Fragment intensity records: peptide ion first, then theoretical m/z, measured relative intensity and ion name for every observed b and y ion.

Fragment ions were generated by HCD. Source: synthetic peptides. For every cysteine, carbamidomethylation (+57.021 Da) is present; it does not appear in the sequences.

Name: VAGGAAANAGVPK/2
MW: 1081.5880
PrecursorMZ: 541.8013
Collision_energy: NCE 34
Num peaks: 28
147.1128 11 y1
171.1128 69 b2
228.1343 12 b3
244.1656 100 y2
285.1557 11 b4
328.6899 1 y7^2+
343.2340 5 y3
356.1928 8 b5
364.2085 3 y8^2+
399.7271 2 y9^2+
400.2554 13 y4
427.2299 5 b6
428.2378 2 y10^2+
456.7485 2 y11^2+
471.2926 15 y5
492.2671 2 y12^2+
498.2671 2 b7
585.3355 25 y6
612.3100 4 b8
656.3726 36 y7
683.3471 2 b9
727.4097 42 y8
740.3686 8 b10
798.4468 12 y9
839.4370 2 b11
855.4683 14 y10
912.4897 79 y11
983.5269 30 y12

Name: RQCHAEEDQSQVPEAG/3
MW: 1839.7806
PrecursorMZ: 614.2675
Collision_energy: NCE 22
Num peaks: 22
147.0764 5 y2
276.1190 1 y3
285.1670 1 b2
373.1718 52 y4
445.1976 1 b3
472.2402 2 y5
513.7065 1 b8^2+
577.7358 5 b9^2+
582.2565 1 b4
621.2518 4 b10^2+
653.2936 1 b5
685.2811 58 b11^2+
734.8153 100 b12^2+
782.3362 1 b6
783.3417 1 b13^2+
847.8630 13 b14^2+
911.3788 1 b7
1026.4058 1 b8
1154.4644 1 b9
1241.4963 1 b10
1369.5549 1 b11
1468.6234 1 b12

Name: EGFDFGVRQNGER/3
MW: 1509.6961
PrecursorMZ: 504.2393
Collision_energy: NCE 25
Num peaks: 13
175.1190 2 y1
187.0713 2 b2
361.1830 3 y3
380.1964 19 y6^2+
429.7307 11 y7^2+
458.2414 100 y8^2+
475.2259 2 y4
531.7756 62 y9^2+
589.2891 50 y10^2+
603.2845 2 y5
604.2782 1 b11^2+
662.8233 13 y11^2+
691.3340 12 y12^2+

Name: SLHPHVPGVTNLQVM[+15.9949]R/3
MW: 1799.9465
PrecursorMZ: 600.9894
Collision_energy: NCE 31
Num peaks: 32
175.1190 16 y1
201.1234 9 b2
286.6506 2 b5^2+
322.1544 9 y2
331.6863 5 y5^2+
336.1848 7 b6^2+
338.1823 51 b3
384.7112 3 b7^2+
388.7078 2 y6^2+
413.2219 39 b8^2+
421.2228 34 y3
439.2317 7 y7^2+
462.7561 21 b9^2+
513.2800 15 b10^2+
549.2814 62 y4
565.8030 54 y10^2+
570.3015 20 b11^2+
572.2939 47 b5
615.3372 3 y11^2+
626.8435 9 b12^2+
662.3654 39 y5
671.3624 100 b6
732.3930 6 y13^2+
776.4083 35 y6
825.4366 22 b8
877.4560 36 y7
924.5050 21 b9
976.5244 2 y8
1025.5527 2 b10
1033.5459 9 y9
1130.5986 14 y10
1139.5956 8 b11

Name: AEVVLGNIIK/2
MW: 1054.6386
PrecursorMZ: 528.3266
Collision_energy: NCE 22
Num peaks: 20
147.1128 16 y1
201.0870 76 b2
260.1969 11 y2
300.1554 71 b3
329.2183 1 y6^2+
373.2809 2 y3
378.7525 3 y7^2+
399.2238 43 b4
428.2867 27 y8^2+
487.3239 5 y4
492.8080 2 y9^2+
512.3079 26 b5
544.3453 100 y5
569.3293 2 b6
657.4294 96 y6
683.3723 1 b7
756.4978 82 y7
796.4564 6 b8
855.5662 54 y8
909.5404 6 b9

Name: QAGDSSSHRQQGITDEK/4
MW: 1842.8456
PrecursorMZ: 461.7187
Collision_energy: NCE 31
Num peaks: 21
147.1128 32 y1
200.1030 6 b2
276.1554 100 y2
391.1823 9 y3
404.5424 4 y10^3+
433.5531 9 y11^3+
462.5638 11 y12^3+
491.5745 58 y13^3+
492.2300 49 y4
529.9167 19 y14^3+
537.7805 22 y9^2+
548.9240 94 y15^3+
566.5873 3 b16^3+
572.6030 20 y16^3+
605.3141 4 y5
606.3100 33 y10^2+
649.8260 28 y11^2+
662.3356 11 y6
693.3420 21 y12^2+
736.8580 19 y13^2+
794.3715 3 y14^2+

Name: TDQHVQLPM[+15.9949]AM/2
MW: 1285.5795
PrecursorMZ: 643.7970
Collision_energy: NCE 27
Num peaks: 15
150.0583 14 y1
221.0954 19 y2
411.7089 7 b7^2+
460.2352 25 b8^2+
465.1836 87 y4
482.1994 12 b4
533.7529 40 b9^2+
569.2715 20 b10^2+
578.2676 11 y5
581.2678 20 b5
709.3264 38 b6
805.3947 11 y7
822.4105 100 b7
1066.4987 14 b9
1137.5358 9 b10

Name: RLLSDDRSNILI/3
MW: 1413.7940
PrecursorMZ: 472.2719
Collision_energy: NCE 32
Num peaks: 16
132.1019 17 y1
245.1860 6 y2
270.1924 1 b2
383.2765 2 b3
415.7402 1 y7^2+
428.7354 2 b7^2+
470.3085 1 b4
472.2514 3 b8^2+
529.2729 100 b9^2+
573.3117 4 y10^2+
585.3355 19 b5
585.8149 46 b10^2+
642.3569 17 b11^2+
830.4730 1 y7
1057.5385 1 b9
1170.6226 1 b10

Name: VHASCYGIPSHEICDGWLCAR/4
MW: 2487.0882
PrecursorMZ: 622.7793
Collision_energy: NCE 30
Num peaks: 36
175.1190 7 y1
237.1346 19 b2
246.1561 8 y2
260.1390 12 y4^2+
278.1208 2 b5^2+
308.1717 10 b3
353.1787 4 y5^2+
359.6525 3 b6^2+
388.1632 11 b7^2+
395.2037 4 b4
406.1867 66 y3
444.7053 1 b8^2+
519.2708 100 y4
534.2380 2 y13^3+
555.2344 19 b5
669.7984 8 b12^2+
705.3501 12 y5
708.8110 23 y11^2+
718.2977 8 b6
726.3405 6 b13^2+
748.3204 7 b19^3+
752.3270 9 y12^2+
762.3716 18 y6
775.3192 85 b7
800.8534 88 y13^2+
806.3558 4 b14^2+
857.3954 2 y14^2+
863.8693 6 b15^2+
877.3985 13 y7
885.9061 5 y15^2+
888.4033 26 b8
892.3799 26 b16^2+
985.4196 6 b17^2+
1037.4292 17 y8
1150.5132 9 y9
1279.5558 8 y10

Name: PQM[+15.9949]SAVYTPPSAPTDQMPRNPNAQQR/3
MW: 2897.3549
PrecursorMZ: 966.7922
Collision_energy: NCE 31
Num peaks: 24
175.1190 10 y1
226.1186 77 b2
373.1540 24 b3
460.1860 10 b4
531.2231 20 b5
540.7865 3 y9^2+
630.2916 20 b6
670.3360 27 y11^2+
713.3689 4 y6
778.3734 3 y13^2+
793.3549 5 b7
826.8997 5 y14^2+
827.4119 13 y7
862.4183 3 y15^2+
894.4026 6 b8
905.9343 3 y16^2+
954.4607 12 y17^2+
1002.9871 100 y18^2+
1053.5109 34 y19^2+
1135.0426 39 y20^2+
1184.5768 19 y21^2+
1220.0953 5 y22^2+
1263.6113 12 y23^2+
1339.6648 8 y11

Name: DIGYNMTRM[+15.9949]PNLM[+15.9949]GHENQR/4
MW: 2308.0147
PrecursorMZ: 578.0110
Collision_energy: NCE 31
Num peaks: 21
175.1190 21 y1
229.1183 42 b2
286.1397 9 b3
342.1646 11 y5^2+
370.6754 6 y6^2+
417.2205 9 y3
444.1931 7 y7^2+
500.7351 12 y8^2+
539.2524 7 y13^3+
546.2631 23 y4
557.7565 6 y9^2+
582.9326 6 y14^3+
606.2830 8 y10^2+
620.9469 21 y15^3+
683.3220 16 y5
694.3085 100 y17^3+
808.3750 13 y13^2+
873.8953 5 y14^2+
887.3788 11 y7
930.9167 15 y15^2+
1000.4629 4 y8

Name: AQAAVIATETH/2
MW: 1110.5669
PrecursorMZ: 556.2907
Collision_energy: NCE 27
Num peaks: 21
156.0768 13 y1
200.1030 100 b2
257.1244 15 y2
271.1401 59 b3
336.1716 1 y6^2+
342.1772 32 b4
385.7058 1 y7^2+
386.1670 7 y3
421.2243 1 y8^2+
441.2456 18 b5
456.7429 1 y9^2+
487.2147 17 y4
520.7722 2 y10^2+
554.3297 4 b6
558.2518 33 y5
625.3668 1 b7
671.3359 47 y6
726.4145 1 b8
770.4043 26 y7
841.4414 22 y8
912.4785 47 y9

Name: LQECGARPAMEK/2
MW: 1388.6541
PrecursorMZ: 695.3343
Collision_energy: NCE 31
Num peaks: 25
147.1128 29 y1
242.1499 64 b2
276.1554 14 y2
371.1925 17 b3
407.1959 9 y3
408.1951 2 b7^2+
478.2330 3 y4
510.2417 10 y9^2+
531.2231 3 b4
574.7630 26 y10^2+
575.2858 35 y5
622.2816 4 b11^2+
638.7923 35 y11^2+
659.2817 2 b6
731.3868 10 y6
802.4240 5 y7
815.3829 22 b7
859.4454 27 y8
912.4356 2 b8
983.4727 9 b9
1019.4761 45 y9
1114.5132 19 b10
1148.5187 100 y10
1243.5558 20 b11
1276.5773 3 y11